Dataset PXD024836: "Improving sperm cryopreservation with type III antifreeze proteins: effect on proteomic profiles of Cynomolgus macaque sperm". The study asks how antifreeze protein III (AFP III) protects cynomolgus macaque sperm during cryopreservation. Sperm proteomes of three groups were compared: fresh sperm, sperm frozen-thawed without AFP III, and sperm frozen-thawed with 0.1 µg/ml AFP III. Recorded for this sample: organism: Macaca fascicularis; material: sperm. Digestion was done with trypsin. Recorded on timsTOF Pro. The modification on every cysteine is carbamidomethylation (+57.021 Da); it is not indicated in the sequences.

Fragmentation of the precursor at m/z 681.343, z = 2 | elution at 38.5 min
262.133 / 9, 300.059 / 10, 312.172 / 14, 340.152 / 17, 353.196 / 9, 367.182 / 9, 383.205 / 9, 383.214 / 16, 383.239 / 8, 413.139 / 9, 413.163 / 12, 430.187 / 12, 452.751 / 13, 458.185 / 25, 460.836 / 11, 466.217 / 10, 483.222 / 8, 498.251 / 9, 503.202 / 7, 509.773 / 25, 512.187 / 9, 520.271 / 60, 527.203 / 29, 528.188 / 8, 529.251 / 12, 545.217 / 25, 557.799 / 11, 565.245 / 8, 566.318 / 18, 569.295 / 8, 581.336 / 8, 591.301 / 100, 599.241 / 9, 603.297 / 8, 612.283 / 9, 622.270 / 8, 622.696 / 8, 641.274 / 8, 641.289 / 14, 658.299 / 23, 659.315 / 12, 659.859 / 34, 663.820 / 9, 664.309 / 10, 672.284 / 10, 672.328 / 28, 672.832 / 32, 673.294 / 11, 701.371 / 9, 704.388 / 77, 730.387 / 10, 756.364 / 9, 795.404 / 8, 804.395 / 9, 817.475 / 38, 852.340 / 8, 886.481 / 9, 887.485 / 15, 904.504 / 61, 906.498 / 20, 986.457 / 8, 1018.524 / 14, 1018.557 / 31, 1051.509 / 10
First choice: DDLNSLIAHAHR
Chance of being right: 0.99
Modifications: none; Calculated mass: 1360.6848 Da; Matched intensity: 61%; Precursor neutral mass: 1360.671 Da; Residues whose order the peaks leave open: H11-R12
Peak assignments:
262.133 / 9 none, 300.059 / 10 none, 312.172 / 14 y2+, 340.152 / 17 none, 353.196 / 9 none, 367.182 / 9 none, 383.205 / 9 none, 383.214 / 16 y3+, 383.239 / 8 none, 413.139 / 9 none, 413.163 / 12 none, 430.187 / 12 a4+, 452.751 / 13 y8++, 458.185 / 25 b4+, 460.836 / 11 none, 466.217 / 10 none, 483.222 / 8 none, 498.251 / 9 none, 503.202 / 7 none, 509.773 / 25 y9++, 512.187 / 9 none, 520.271 / 60 y4+, 527.203 / 29 b5-H2O+, 528.188 / 8 b5-NH3+, 529.251 / 12 none, 545.217 / 25 b5+, 557.799 / 11 y10-NH3++, 565.245 / 8 none, 566.318 / 18 y10++, 569.295 / 8 none, 581.336 / 8 none, 591.301 / 100 y5+, 599.241 / 9 none, 603.297 / 8 none, 612.283 / 9 none, 622.270 / 8 none, 622.696 / 8 none, 641.274 / 8 b6-NH3+, 641.289 / 14 none, 658.299 / 23 b6+, 659.315 / 12 none, 659.859 / 34 none, 663.820 / 9 none, 664.309 / 10 none, 672.284 / 10 none, 672.328 / 28 precursor-H2O++, 672.832 / 32 precursor-NH3++, 673.294 / 11 none, 701.371 / 9 none, 704.388 / 77 y6+, 730.387 / 10 none, 756.364 / 9 none, 795.404 / 8 none, 804.395 / 9 none, 817.475 / 38 y7+, 852.340 / 8 none, 886.481 / 9 y8-H2O+, 887.485 / 15 y8-NH3+, 904.504 / 61 y8+, 906.498 / 20 none, 986.457 / 8 none, 1018.524 / 14 none, 1018.557 / 31 y9+, 1051.509 / 10 none